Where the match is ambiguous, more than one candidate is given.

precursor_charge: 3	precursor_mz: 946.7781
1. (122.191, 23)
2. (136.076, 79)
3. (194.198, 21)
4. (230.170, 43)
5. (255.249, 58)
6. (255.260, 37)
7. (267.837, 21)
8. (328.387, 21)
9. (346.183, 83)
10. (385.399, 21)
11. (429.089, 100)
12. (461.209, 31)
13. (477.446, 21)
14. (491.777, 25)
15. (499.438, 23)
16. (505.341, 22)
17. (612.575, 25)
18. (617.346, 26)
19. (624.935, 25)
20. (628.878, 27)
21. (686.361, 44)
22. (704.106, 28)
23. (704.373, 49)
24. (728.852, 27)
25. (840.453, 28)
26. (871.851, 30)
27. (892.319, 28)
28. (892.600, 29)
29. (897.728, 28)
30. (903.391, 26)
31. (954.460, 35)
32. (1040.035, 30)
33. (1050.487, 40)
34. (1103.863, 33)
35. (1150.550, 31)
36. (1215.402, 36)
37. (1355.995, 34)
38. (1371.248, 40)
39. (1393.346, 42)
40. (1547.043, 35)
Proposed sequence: (tmt)-ATQSSYSTGDNQGYVGAYNAIDGNR (fairly high, 90%)
Molecular formula: C116[13C]4H181N34[15N]O45
Calculated monoisotopic mass: 2837.3055 Da
Mass error: +2.4 ppm
Intensity explained: 31%
Bonds covered: 6 of 24
Taxon: Cyprinodon variegatus
Order not fixed by the main ion series: A1-S4, Y6-S7, T8-V15, G16-I21, G23-R25
Fragment assignments: 136.076 is Imm-Y, 230.170 is whole tag, 346.183 is y3, 461.209 is y4, 617.346 is b4, 686.361 is b5-H2O, 704.373 is b5, 954.460 is b7, 1050.487 is y10

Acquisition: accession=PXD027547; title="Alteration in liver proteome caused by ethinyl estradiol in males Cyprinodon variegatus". Sample species: Cyprinodon variegatus. Sample conditions: run type: fraction series; material: liver; sex: male; TMT mix: 5 ethinyl estradiol 100 ng/L pools and 5 solvent control (DMSO) pools; time: 7 days exposure. Digestion: trypsin. Data acquired on LTQ Orbitrap Elite.